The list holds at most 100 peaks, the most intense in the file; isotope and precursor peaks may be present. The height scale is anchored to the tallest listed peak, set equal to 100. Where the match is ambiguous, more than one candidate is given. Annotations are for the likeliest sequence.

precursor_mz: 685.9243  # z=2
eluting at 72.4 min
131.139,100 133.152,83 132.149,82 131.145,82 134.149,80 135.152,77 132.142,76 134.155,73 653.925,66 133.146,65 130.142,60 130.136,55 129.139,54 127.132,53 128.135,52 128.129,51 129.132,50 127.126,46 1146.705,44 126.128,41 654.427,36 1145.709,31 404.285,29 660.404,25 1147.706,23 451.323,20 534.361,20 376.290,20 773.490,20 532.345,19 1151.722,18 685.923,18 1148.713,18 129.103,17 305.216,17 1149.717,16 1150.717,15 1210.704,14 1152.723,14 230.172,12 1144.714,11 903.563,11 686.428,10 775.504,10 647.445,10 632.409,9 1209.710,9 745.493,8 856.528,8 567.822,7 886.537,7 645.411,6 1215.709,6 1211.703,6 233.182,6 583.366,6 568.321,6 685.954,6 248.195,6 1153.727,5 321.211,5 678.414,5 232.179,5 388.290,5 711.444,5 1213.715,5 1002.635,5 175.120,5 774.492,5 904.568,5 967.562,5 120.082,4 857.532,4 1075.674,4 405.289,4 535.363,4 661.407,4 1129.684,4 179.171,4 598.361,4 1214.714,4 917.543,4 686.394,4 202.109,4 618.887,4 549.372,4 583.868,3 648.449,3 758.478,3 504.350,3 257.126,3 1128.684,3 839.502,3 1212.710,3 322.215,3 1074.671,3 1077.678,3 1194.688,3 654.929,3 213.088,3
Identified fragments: {"451.323": "y1", "598.361": "y2", "711.444": "y3", "839.502": "y5", "967.562": "y6", "404.285": "b1", "532.345": "b2", "660.404": "b4", "773.490": "b5", "534.361": "y2-64", "647.445": "y3-64", "775.504": "y5-64", "903.563": "y6-64", "856.528": "b6-64", "376.290": "a1", "504.350": "a2", "632.409": "a4", "745.493": "a5", "653.925": "precursor-64^2", "685.923": "precursor^2", "257.126": "int. QAG", "305.216": "whole tag", "126.128": "reporter ion", "127.126": "reporter ion", "127.132": "reporter ion", "128.129": "reporter ion", "128.135": "reporter ion", "129.132": "reporter ion", "129.139": "reporter ion", "130.136": "reporter ion", "130.142": "reporter ion", "131.139": "reporter ion", "131.145": "reporter ion", "132.142": "reporter ion", "132.149": "reporter ion", "133.146": "reporter ion", "133.152": "reporter ion", "134.149": "reporter ion", "134.155": "reporter ion", "135.152": "reporter ion", "405.289": "b1 M+1", "535.363": "y2-64 M+1", "648.449": "y3-64 M+1", "654.427": "precursor-64^2 M+1", "654.929": "precursor-64^2 M+2", "661.407": "b4 M+1", "686.428": "precursor^2 M+1", "774.492": "b5 M+1", "857.532": "b6-64 M+1", "904.568": "y6-64 M+1"}
Peptide call: (+304.21)-VQAGIM(+15.99)K(+304.21)
Probability: 40%
Other contenders: (+304.21)-VAQGIM(+15.99)K(+304.21) 20%; (+304.21)-VAGQIM(+15.99)K(+304.21) 10%
Observed mass: 1369.834 Da

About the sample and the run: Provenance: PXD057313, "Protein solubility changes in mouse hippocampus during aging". Material from Mus musculus was analysed. Sample conditions: run type: fraction series; material: hippocampus; fraction: 15. Protease: trypsin. Instrument: Orbitrap Exploris 480 (fragmentation by HCD).